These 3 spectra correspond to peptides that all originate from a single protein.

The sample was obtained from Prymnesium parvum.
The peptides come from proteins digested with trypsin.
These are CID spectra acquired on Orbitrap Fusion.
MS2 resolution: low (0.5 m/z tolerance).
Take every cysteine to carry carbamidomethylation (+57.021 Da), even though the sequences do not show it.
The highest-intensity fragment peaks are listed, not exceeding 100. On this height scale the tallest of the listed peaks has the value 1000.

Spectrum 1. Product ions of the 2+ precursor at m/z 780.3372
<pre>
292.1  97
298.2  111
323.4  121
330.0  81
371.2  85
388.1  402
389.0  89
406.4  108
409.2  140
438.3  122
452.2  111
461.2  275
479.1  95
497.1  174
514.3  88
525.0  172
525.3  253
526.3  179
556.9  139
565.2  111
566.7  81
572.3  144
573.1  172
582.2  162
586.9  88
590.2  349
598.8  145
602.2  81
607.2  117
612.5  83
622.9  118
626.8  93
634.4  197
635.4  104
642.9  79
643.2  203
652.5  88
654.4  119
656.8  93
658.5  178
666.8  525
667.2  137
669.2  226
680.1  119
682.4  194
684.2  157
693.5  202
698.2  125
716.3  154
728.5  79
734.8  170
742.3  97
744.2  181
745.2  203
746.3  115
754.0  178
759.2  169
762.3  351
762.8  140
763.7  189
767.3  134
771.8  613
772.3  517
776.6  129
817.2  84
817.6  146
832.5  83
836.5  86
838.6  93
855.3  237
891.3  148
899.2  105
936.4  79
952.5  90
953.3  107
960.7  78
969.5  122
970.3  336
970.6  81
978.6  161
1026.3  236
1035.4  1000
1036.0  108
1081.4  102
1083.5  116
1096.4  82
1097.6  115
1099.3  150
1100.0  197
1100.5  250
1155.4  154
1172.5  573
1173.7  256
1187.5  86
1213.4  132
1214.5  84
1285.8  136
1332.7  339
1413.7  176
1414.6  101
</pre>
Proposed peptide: NICHGSDSVENAEK (0.99)
What each peak is: 371.2 [b3-NH3], 388.1 [b3], 389.0 [b3+i], 461.2 [y4], 497.1 [a4], 565.2 [b5-NH3], 582.2 [b5], 586.9 [y11^2], 590.2 [y5], 642.9 [b12^2], 666.8 [y12^2], 669.2 [b6], 891.3 [y8], 970.3 [b9], 1035.4 [y10], 1081.4 [b10-H2O], 1099.3 [b10], 1155.4 [y11-NH3], 1172.5 [y11], 1173.7 [y11+i], 1213.4 [b11], 1214.5 [b11+i], 1332.7 [y12]

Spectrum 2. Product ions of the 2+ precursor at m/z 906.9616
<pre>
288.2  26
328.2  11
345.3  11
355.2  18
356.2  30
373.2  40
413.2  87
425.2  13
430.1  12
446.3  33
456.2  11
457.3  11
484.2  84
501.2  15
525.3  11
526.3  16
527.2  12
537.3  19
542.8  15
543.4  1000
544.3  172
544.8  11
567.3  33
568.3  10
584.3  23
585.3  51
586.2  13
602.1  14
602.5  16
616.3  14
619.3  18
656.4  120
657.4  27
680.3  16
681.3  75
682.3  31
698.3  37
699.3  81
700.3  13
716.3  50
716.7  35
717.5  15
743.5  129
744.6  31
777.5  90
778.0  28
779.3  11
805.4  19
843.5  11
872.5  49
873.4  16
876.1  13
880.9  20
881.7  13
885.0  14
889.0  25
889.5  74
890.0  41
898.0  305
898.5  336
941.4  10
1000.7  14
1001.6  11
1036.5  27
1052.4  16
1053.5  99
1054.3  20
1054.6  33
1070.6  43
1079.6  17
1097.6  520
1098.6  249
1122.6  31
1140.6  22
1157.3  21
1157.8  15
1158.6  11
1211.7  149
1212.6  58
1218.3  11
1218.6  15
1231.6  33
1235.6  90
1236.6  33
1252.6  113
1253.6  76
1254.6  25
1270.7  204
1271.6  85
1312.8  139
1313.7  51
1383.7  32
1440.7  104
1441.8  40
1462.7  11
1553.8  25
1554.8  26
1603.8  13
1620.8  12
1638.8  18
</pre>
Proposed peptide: QMLGATNPQESLPGTIR (0.99)
What each peak is: 288.2 [y2], 356.2 [b3-NH3], 373.2 [b3], 413.2 [b4-NH3], 446.3 [y4], 484.2 [b5-NH3], 543.4 [y5], 544.3 [y5+i], 584.3 [b6-H2O], 585.3 [b6-NH3], 586.2 [b6-NH3+i], 656.4 [y6], 657.4 [y6+i], 698.3 [b7-H2O], 699.3 [b7-NH3], 700.3 [b7-NH3+i], 716.3 [b7], 743.5 [y7], 744.6 [y7+i], 777.5 [y15^2], 872.5 [y8], 873.4 [y8+i], 898.0 [precursor-H2O^2], 1053.5 [b10-NH3], 1070.6 [b10], 1097.6 [y10], 1098.6 [y10+i], 1140.6 [b11-NH3], 1211.7 [y11], 1212.6 [y11+i], 1252.6 [b12-H2O], 1270.7 [b12], 1271.6 [b12+i], 1312.8 [y12], 1313.7 [y12+i], 1383.7 [y13], 1440.7 [y14], 1441.8 [y14+i], 1553.8 [y15], 1554.8 [y15+i]

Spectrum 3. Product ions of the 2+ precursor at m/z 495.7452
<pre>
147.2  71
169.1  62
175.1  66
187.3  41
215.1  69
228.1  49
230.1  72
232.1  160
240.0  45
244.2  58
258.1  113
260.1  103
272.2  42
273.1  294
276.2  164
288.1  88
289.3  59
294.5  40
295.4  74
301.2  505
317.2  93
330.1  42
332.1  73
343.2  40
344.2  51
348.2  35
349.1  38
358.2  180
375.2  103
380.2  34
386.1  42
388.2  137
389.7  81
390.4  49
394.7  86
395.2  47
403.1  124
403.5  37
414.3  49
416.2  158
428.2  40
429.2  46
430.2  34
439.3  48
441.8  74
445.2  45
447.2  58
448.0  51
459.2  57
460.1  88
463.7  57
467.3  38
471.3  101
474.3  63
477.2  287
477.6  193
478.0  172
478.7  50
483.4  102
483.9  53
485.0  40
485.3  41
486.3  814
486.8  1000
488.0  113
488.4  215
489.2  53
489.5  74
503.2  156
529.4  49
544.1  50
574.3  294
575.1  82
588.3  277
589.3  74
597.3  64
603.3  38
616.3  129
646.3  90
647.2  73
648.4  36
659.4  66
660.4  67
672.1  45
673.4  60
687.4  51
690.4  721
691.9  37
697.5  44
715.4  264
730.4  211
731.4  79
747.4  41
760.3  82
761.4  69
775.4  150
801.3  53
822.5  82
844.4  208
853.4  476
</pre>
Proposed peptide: HYSDLVEK (0.99)
What each peak is: 147.2 [y1], 273.1 [a2], 276.2 [y2], 301.2 [b2], 358.2 [y3-NH3 or b6^2], 375.2 [y3], 388.2 [b3], 471.3 [y4-NH3], 486.8 [precursor-H2O^2], 488.4 [y4], 503.2 [b4], 588.3 [a5], 603.3 [y5], 616.3 [b5], 673.4 [y6-NH3], 690.4 [y6], 715.4 [b6], 844.4 [b7], 853.4 [y7]

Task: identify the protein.
Nucleoside diphosphate kinase (AB1Y20_022217, A0AB34JIY9).

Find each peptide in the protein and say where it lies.
HYSDLVEK (90-97), QMLGATNPQESLPGTIR (128-144), NICHGSDSVENAEK (154-167).

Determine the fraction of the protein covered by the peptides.
39 of its 191 residues (20%).